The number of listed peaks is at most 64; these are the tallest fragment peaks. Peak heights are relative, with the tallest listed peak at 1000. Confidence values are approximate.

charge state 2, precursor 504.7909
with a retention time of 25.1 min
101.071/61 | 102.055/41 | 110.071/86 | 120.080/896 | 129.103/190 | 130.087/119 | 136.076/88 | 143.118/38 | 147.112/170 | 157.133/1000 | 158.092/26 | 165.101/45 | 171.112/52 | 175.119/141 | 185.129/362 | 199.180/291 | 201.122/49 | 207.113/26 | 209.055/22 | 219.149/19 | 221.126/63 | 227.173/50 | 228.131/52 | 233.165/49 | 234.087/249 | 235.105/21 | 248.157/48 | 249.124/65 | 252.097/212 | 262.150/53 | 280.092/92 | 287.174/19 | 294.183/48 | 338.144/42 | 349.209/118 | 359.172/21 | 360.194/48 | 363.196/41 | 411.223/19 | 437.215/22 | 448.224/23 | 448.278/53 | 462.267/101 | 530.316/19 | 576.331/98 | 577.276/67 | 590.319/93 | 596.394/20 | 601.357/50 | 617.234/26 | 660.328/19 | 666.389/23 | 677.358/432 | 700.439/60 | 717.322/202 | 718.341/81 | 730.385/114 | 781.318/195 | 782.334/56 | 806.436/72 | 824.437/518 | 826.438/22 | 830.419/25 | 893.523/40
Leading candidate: ALFTQVTTK, confident
PTMs: none
Precursor error: +2.1 ppm
Explained intensity: 53%
Explained peaks:
  147.112 y_1
  248.157 y_2
  349.209 y_3
  448.278 y_4
  576.331 y_5
  824.437 y_7
  185.129 b_2
  129.103 y_1-H2O
  130.087 y_1-NH3
  806.436 y_7-H2O
  157.133 a_2
  201.122 internal VT
  221.126 internal FT-CO
  228.131 internal QV
  249.124 internal FT
  101.071 Imm-Q
  120.080 Imm-F

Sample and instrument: Species of origin: Arabidopsis thaliana. Cleaved with trypsin. MS used: Q Exactive Plus.